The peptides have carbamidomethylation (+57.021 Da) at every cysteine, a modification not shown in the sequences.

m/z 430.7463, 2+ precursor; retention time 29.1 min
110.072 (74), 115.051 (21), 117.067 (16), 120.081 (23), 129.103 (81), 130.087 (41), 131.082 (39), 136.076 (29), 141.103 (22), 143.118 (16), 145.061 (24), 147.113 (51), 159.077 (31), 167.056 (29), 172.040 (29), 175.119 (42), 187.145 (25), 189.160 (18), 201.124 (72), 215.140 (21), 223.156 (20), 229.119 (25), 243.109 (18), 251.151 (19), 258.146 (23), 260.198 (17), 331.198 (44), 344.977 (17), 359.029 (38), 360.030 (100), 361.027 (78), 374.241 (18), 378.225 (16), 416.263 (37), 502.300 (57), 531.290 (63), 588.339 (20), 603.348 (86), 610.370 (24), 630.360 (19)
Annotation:
- 147.11: y1
- 260.20: y2
- 374.24: y3
- 502.30: y5
- 603.35: y6
- 145.06: b2
- 258.15: b3
- 129.10: y1-H2O
- 130.09: y1-NH3
- 378.23: y8-H2O++
- 117.07: a2
- 243.11: int(GAN)
Sequence: SGLTGANLK - likely / SGLTGANIK - unlikely

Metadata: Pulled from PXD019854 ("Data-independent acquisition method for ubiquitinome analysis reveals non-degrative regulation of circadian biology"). The specimen is from Homo sapiens. Digestion was done with trypsin. MS2 spectra: HCD, acquired on Q Exactive.